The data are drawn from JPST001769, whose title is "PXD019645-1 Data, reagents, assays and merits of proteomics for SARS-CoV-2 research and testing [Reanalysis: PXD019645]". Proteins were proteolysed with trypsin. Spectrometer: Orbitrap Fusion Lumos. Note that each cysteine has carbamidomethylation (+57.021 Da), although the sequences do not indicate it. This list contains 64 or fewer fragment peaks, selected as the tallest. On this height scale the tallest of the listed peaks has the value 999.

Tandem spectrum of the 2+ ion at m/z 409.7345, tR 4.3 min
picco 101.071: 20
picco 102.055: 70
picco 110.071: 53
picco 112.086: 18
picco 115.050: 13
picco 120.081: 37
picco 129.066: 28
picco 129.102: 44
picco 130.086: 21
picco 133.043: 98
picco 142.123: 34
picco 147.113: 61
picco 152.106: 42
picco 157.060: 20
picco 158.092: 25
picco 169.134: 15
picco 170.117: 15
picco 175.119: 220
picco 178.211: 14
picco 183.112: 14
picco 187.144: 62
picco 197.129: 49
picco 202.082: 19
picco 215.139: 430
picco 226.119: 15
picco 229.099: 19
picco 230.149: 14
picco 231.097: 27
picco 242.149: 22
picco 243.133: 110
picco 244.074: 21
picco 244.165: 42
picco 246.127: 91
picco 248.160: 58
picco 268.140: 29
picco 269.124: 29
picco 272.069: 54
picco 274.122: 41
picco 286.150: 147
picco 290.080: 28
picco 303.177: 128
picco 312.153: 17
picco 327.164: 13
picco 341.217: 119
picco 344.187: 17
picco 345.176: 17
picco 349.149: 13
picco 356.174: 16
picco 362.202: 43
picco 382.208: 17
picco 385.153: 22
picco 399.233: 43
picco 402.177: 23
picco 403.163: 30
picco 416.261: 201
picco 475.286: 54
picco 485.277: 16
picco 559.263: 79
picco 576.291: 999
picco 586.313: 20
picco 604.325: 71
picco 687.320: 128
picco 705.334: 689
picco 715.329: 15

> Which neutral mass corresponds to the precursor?
The value is 817.454 Da, the product of (m/z − 1.00728) and 2.

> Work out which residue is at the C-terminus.
Lysine, i.e. K.

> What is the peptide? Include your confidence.
LTELNTK (confidence 0.95)

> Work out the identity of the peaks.
215.14: b2, 604.33: y5, 102.06: imm(E), 187.14: a2, 147.11: y1, 248.16: y2, 475.29: y4, 197.13: b2-H2O, 129.10: y1-H2O, 362.20: y3, 130.09: y1-NH3, 586.31: y5-H2O, 345.18: y3-NH3, 230.15: y2-H2O

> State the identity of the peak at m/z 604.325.
The annotation at m/z 604.325 is y5, which stands for the last 5 residues (ELNTK), charge 1+.

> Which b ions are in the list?
b2.

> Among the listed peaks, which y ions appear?
y1, y2, y3, y4 and y5.

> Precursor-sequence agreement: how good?
The calculated m/z comes out at 409.7345, for an error of -0.1 ppm.